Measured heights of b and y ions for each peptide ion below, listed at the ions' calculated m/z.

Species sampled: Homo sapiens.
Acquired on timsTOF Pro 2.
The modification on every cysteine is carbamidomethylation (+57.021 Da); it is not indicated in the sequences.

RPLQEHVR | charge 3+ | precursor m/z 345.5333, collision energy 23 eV
(367.245,46.6) <b3>
(411.246,52.3) <y3>
(495.304,50.0) <b4>
(540.289,71.6) <y4>
(624.346,79.5) <b5>
(761.405,100.0) <b6>
(781.432,28.4) <y6>
(878.484,84.1) <y7>

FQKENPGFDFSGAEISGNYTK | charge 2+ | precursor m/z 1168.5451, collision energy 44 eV
(411.224,63.2) <y3>
(533.272,91.2) <b4>
(647.315,70.6) <b5>
(669.320,42.7) <y6>
(782.404,73.5) <y7>
(948.457,16.2) <b8>
(1063.484,100.0) <b9>
(1126.537,35.3) <y11>
(1210.553,58.8) <b10>
(1273.606,16.2) <y12>

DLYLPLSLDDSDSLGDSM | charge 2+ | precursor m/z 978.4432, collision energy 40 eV
(352.117,36.7) <y3>
(392.182,100.0) <b3>
(409.139,8.5) <y4>
(505.266,85.4) <b4>
(522.223,61.5) <y5>
(602.318,35.9) <b5>
(609.255,52.1) <y6>
(715.403,76.1) <b6>
(724.282,45.3) <y7>
(802.435,67.5) <b7>
(811.314,9.4) <y8>
(915.519,17.9) <b8>
(926.341,46.1) <y9>
(1041.368,8.5) <y10>
(1145.573,17.9) <b10>
(1154.452,28.2) <y11>
(1347.631,25.6) <b12>
(1451.621,9.4) <y14>
(1564.705,18.8) <y15>

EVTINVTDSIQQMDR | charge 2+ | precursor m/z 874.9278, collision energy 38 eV
(229.118,38.0) <b2>
(290.146,47.9) <y2>
(330.166,50.0) <b3>
(421.186,43.7) <y3>
(443.250,30.3) <b4>
(549.245,72.6) <y4>
(557.293,31.7) <b5>
(656.361,80.3) <b6>
(677.304,59.1) <y5>
(757.409,44.4) <b7>
(790.388,39.4) <y6>
(872.436,31.7) <b8>
(877.420,55.6) <y7>
(959.468,39.4) <b9>
(992.447,64.1) <y8>
(1072.552,7.0) <b10>
(1093.494,83.8) <y9>
(1192.563,62.0) <y10>
(1200.611,7.7) <b11>
(1306.606,100.0) <y11>
(1328.669,31.7) <b12>
(1419.690,40.1) <y12>
(1520.737,19.7) <y13>

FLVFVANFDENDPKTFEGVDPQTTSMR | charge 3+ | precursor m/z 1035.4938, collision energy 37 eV
(360.228,37.7) <b3>
(393.191,46.7) <y3>
(410.703,63.9) <y7^2+>
(507.297,41.8) <b4>
(546.261,57.4) <y10^2+>
(606.365,41.0) <b5>
(677.402,27.1) <b6>
(684.317,27.9) <y12^2+>
(723.345,17.2) <y6>
(791.445,61.5) <b7>
(798.888,48.4) <y14^2+>
(820.398,35.3) <y7>
(847.414,48.4) <y15^2+>
(904.928,40.2) <y16^2+>
(935.425,21.3) <y8>
(938.513,40.2) <b8>
(942.962,33.6) <b16^2+>
(1007.483,40.2) <b17^2+>
(1026.471,45.1) <y18^2+>
(1034.494,9.8) <y9>
(1035.994,43.4) <b18^2+>
(1083.984,41.8) <y19^2+>
(1085.528,100.0) <b19^2+>
(1091.515,9.0) <y10>
(1157.518,73.8) <y20^2+>
(1182.583,9.8) <b10>
(1214.540,63.9) <y21^2+>
(1220.558,19.7) <y11>
(1250.058,29.5) <y22^2+>
(1296.626,9.0) <b11>
(1299.593,46.7) <y23^2+>
(1373.127,61.5) <y24^2+>
(1400.161,9.0) <b25^2+>
(1411.653,17.2) <b12>

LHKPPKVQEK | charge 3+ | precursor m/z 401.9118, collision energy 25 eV
(251.150,10.1) <b2>
(276.155,13.9) <y2>
(379.245,15.7) <b3>
(400.761,22.5) <b7^2+>
(404.214,5.4) <y3>
(413.245,45.5) <y7^2+>
(476.298,11.0) <b4>
(477.293,44.1) <y8^2+>
(503.282,57.3) <y4>
(529.311,19.0) <b9^2+>
(545.822,35.2) <y9^2+>
(631.377,2.6) <y5>
(701.446,5.4) <b6>
(728.430,84.8) <y6>
(800.514,5.4) <b7>
(825.483,100.0) <y7>
(953.578,5.9) <y8>

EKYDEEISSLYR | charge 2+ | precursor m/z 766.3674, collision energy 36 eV
(338.182,44.4) <y2>
(421.208,41.7) <b3>
(451.266,25.0) <y3>
(536.235,53.7) <b4>
(538.298,50.0) <y4>
(625.330,81.5) <y5>
(665.278,70.4) <b5>
(738.414,51.9) <y6>
(794.320,70.4) <b6>
(867.457,44.4) <y7>
(907.404,34.3) <b7>
(994.436,99.1) <b8>
(996.500,100.0) <y8>
(1081.468,9.3) <b9>
(1111.527,36.1) <y9>
(1194.552,49.1) <b10>
(1274.590,45.4) <y10>

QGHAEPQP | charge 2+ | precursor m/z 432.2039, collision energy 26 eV
(323.146,7.4) <b3>
(341.182,14.6) <y3>
(394.183,12.8) <b4>
(523.226,100.0) <b5>
(620.279,43.2) <b6>
(678.321,15.5) <y6>
(748.337,33.6) <b7>

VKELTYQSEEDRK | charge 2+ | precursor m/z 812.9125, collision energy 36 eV
(303.214,36.6) <y2>
(357.213,14.1) <b3>
(571.345,46.5) <b5>
(676.326,47.9) <y5>
(734.408,67.6) <b6>
(763.358,100.0) <y6>
(862.467,54.9) <b7>
(891.417,47.9) <y7>
(1054.480,85.9) <y8>
(1155.528,50.7) <y9>
(1268.612,77.4) <y10>
(1322.611,45.1) <b11>

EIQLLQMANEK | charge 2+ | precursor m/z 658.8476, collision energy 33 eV
(243.134,14.4) <b2>
(276.155,13.6) <y2>
(371.193,33.7) <b3>
(390.198,42.1) <y3>
(461.235,12.0) <y4>
(484.277,33.7) <b4>
(592.276,56.4) <y5>
(597.361,26.1) <b5>
(720.334,100.0) <y6>
(725.419,17.9) <b6>
(833.419,93.1) <y7>
(856.460,21.3) <b7>
(927.497,6.7) <b8>
(946.503,50.7) <y8>
(1074.561,36.8) <y9>
(1170.582,11.5) <b10>

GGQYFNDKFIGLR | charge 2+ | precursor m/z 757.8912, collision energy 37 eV
(243.109,83.5) <b3>
(288.203,51.7) <y2>
(345.224,72.5) <y3>
(406.172,97.8) <b4>
(458.309,64.8) <y4>
(553.241,59.3) <b5>
(605.377,83.5) <y5>
(667.283,69.2) <b6>
(733.472,100.0) <y6>
(782.310,12.1) <b7>
(848.499,89.0) <y7>
(910.405,67.0) <b8>
(962.542,56.1) <y8>
(1057.474,12.1) <b9>
(1109.610,59.3) <y9>
(1170.558,23.1) <b10>
(1227.579,29.7) <b11>
(1272.674,23.1) <y10>